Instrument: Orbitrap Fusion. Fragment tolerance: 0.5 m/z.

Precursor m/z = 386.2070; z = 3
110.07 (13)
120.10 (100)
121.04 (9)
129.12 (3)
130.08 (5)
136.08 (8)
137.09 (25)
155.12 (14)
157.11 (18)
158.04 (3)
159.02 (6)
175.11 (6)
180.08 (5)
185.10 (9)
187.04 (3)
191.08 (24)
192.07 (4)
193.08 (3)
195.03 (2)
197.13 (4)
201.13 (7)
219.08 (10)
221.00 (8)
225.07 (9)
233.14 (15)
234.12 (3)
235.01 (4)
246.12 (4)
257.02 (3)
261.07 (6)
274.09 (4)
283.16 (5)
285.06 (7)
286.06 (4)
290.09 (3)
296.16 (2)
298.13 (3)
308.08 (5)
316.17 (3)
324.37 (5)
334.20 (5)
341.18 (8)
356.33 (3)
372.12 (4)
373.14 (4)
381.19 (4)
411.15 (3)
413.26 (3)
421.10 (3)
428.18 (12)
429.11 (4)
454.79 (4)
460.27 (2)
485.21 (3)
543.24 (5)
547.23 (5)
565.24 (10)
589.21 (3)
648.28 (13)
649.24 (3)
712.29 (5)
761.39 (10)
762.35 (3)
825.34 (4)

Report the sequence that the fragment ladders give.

The precursor m/z of 386.2070 at charge 3+ translates to a neutral mass of 1155.599 Da.

y series, C-terminal residue first, counted from water plus a proton (19.018):
y? 155.12: +136.10 = unidentified residues
y? 341.18: +186.06 = W
y? 428.18: +87.00 = S
y? 565.24: +137.06 = H
y? 712.29: +147.05 = a gap consistent with F, or M(+15.99)
y? 825.34: +113.05 = L/I
Remaining mass between the last y ion and MH+: 331.27 = unidentified residues

What the steps support is [331.27 Da]L[147.05 Da]HSW[136.10 Da]; they leave the rest open. I and L are not distinguished.

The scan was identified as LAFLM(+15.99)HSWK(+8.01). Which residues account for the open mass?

331.27 = LAF (calculated 331.190)
147.05 = M(+15.99) (calculated 147.035)
136.10 = K(+8.01) (calculated 136.109)
Peptide mass: 1155.599 Da (calculated).

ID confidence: 0.99
Peak labels: y1 (155.12), y2 (341.18), y3 (428.18), y4 (565.24), y4++ (283.16), y5 (712.29), y6 (825.34), y6++ (413.26), b2 (185.10), y1-H2O (137.09), y3-NH3 (411.15), a2 (157.11), immonium H (110.07), immonium F (120.10), immonium W (159.02), y3 iso1 (429.11)